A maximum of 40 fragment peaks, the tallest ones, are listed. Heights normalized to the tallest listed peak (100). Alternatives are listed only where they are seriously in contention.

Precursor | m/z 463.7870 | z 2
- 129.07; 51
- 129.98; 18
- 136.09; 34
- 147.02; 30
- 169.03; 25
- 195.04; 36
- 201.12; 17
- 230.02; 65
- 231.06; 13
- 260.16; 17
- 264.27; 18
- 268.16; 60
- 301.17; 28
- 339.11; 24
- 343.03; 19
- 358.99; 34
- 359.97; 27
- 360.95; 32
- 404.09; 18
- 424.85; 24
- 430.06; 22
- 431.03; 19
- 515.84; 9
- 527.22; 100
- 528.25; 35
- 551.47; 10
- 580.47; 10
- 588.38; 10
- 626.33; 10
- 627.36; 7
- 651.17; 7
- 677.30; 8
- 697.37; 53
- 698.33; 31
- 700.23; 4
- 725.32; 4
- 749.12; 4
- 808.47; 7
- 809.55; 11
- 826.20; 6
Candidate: TQAVPAVLK, confident, 99%
Mods: none
Elemental formula: C42H75N11O12
Calculated monoisotopic mass: 925.5597 Da
Matched intensity: 50%
Cleavages seen: 6 of 8
Precursor neutral mass: 925.559 Da
Residues the ladder does not order: T1-Q2, P5-A6
Matched peaks: 129.07 -> y1-H2O+, 147.02 -> y1+, 230.02 -> b2+, 260.16 -> y2+, 264.27 -> y5++, 301.17 -> b3+, 358.99 -> y3+, 527.22 -> y5+, 528.25 -> y5+ iso1, 626.33 -> y6+, 697.37 -> y7+, 698.33 -> y7+ iso1, 808.47 -> y8-NH3+

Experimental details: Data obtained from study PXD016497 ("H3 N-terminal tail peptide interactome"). The origin of the sample is Xenopus laevis. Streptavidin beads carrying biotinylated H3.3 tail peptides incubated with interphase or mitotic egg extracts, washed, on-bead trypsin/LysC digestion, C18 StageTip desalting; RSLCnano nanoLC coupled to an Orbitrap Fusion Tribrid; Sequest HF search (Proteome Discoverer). Protease: trypsin. Fragmentation: HCD. Low-resolution MS/MS; allow 0.5 m/z on fragment masses.